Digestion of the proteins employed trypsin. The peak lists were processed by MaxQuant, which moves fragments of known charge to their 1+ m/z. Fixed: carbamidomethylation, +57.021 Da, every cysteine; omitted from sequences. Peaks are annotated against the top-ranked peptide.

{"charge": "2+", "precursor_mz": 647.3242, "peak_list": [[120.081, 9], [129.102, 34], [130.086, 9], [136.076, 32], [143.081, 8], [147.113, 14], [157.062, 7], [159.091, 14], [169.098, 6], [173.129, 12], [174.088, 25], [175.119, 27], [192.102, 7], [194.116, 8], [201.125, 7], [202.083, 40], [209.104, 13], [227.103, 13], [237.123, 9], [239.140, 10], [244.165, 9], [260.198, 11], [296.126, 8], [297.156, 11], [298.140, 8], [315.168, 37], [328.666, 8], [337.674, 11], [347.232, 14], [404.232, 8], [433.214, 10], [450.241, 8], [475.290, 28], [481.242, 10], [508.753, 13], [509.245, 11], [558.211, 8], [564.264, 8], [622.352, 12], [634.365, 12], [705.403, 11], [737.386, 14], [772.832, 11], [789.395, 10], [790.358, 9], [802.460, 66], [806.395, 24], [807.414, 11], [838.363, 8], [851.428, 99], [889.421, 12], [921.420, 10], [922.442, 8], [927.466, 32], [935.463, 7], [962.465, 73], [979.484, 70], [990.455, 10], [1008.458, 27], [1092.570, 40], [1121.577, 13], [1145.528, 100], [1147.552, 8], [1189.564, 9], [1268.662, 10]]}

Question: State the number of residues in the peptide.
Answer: Its length is 12 residues.

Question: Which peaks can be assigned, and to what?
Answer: 147.113 = y1, 260.198 = y2, 347.232 = y3, 475.290 = y5, 622.352 = y6, 737.386 = y7, 851.428 = y8, 979.484 = y9, 1092.570 = y10, 202.083 = b2, 315.168 = b3, 1147.552 = b11, 129.102 = y1-18, 130.086 = y1-17, 962.465 = y9-17, 481.242 = y9-18^2, 297.156 = b3-18, 298.140 = b3-17, 174.088 = a2, 173.129 = int(SL-28), 201.125 = int(SL), 120.081 = immonium F

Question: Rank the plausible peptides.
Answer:
#1 NSLQNDFGASLK	high

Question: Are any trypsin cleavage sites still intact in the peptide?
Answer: It has none.

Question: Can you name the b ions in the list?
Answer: b2, b3 and b11.